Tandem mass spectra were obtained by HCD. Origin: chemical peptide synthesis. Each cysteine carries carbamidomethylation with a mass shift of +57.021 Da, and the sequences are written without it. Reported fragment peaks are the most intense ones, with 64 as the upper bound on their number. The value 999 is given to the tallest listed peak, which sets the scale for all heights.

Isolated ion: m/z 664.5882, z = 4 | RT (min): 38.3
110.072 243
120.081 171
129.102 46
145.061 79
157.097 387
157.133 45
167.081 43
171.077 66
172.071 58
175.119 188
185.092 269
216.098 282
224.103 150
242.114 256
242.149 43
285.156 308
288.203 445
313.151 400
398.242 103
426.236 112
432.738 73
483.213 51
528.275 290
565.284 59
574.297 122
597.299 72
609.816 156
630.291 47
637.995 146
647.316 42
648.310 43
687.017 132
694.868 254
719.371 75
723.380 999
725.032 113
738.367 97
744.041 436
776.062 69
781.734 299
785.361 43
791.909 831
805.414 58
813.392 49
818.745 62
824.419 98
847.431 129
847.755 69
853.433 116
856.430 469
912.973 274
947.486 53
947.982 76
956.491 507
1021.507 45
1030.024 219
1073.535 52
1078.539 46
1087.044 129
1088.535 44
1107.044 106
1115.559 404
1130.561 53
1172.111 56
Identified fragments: y1 (175.119), y2 (288.203), y6 2+ (432.738), y9 2+ (574.297), y10 2+ (609.816), y12 2+ (694.868), y13 2+ (723.380), y14 2+ (791.909), y14 3+ (528.275), y15 2+ (856.430), y16 2+ (912.973), y17 2+ (956.491), y17 3+ (637.995), y18 2+ (1030.024), y18 3+ (687.017), y19 2+ (1087.044), y19 3+ (725.032), y20 2+ (1115.559), y20 3+ (744.041), y21 3+ (781.734), y22 3+ (805.414), y23 3+ (824.419), y24 3+ (853.433), b2 (185.092), b3 (242.114), b4 (313.151), b5 (426.236), b7 (597.299), b11 (1073.535), y9-NH3 (1130.561), y17-H2O 2+ (947.486), y17-NH3 2+ (947.982), y18-NH3 2+ (1021.507), y19-NH3 2+ (1078.539), y20-NH3 2+ (1107.044), b2-H2O (167.081), b3-H2O (224.103), b9-H2O (813.392), a2 (157.097), a4 (285.156), a5 (398.242), internal SG (145.061), internal GN (172.071), internal SGA (216.098), internal GAL (242.149), Imm-H (110.072), Imm-F (120.081)
Hits:
#1 PSGALGNFSLEHGGLAGPEQYRELR (0.99)
Modified residues: none | Intensity explained: 91%